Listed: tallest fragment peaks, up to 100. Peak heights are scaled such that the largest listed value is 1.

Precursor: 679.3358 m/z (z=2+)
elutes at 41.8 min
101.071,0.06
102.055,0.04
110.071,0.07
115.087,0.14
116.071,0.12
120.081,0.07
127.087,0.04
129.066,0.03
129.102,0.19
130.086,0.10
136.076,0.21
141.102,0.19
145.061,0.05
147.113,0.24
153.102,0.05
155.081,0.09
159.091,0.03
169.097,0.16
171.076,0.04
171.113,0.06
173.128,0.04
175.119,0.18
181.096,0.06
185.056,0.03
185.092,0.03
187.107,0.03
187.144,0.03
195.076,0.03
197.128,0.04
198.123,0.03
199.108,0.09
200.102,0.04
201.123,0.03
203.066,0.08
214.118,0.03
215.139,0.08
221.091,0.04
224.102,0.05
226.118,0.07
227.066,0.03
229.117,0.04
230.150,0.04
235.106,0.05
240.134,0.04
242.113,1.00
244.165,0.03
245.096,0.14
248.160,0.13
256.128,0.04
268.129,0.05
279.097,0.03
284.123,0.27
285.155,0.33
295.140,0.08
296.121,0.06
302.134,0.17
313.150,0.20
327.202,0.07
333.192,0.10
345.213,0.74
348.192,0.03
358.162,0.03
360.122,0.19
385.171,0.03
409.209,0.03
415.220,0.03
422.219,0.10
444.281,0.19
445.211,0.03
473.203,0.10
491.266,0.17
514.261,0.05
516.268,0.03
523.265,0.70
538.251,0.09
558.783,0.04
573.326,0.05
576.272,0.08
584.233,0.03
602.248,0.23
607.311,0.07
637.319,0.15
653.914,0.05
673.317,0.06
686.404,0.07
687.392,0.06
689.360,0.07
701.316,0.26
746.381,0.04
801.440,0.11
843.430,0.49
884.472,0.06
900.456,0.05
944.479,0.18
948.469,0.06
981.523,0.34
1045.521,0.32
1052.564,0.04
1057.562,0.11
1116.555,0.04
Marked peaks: 147.113 [y1] | 248.160 [y2] | 345.213 [y3] | 444.281 [y4] | 573.326 [y5] | 686.404 [y6] | 801.440 [y7] | 948.469 [y8] | 1045.521 [y9] | 523.265 [y9^2] | 1116.555 [y10] | 558.783 [y10^2] | 607.311 [y11^2] | 145.061 [b2] | 242.113 [b3] | 313.150 [b4] | 129.102 [y1-H2O] | 130.086 [y1-NH3] | 230.150 [y2-H2O] | 327.202 [y3-H2O] | 884.472 [y8-CH4SO] | 981.523 [y9-CH4SO] | 491.266 [y9-CH4SO^2] | 514.261 [y9-H2O^2] | 1052.564 [y10-CH4SO] | 224.102 [b3-H2O] | 295.140 [b4-H2O] | 214.118 [a3] | 285.155 [a4] | 226.118 [int GPA] | 358.162 [int DLE] | 360.122 [int PM(ox)D] | 473.203 [int PM(ox)DL] | 602.248 [int PM(ox)DLE] | 701.316 [int PM(ox)DLEV] | 102.055 [imm. E]
Ranking:
1) SGPAPM(ox)DLEVPTK | 99%
Modifications: oxidation on M6
Bonds covered: 11 of 12
Measured neutral mass: 1356.657 Da
Order not fixed by the main ion series: S1-G2

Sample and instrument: The analysed material came from Drosophila melanogaster. Protease used: trypsin. Tandem mass spectra were obtained on Q Exactive by means of HCD fragmentation.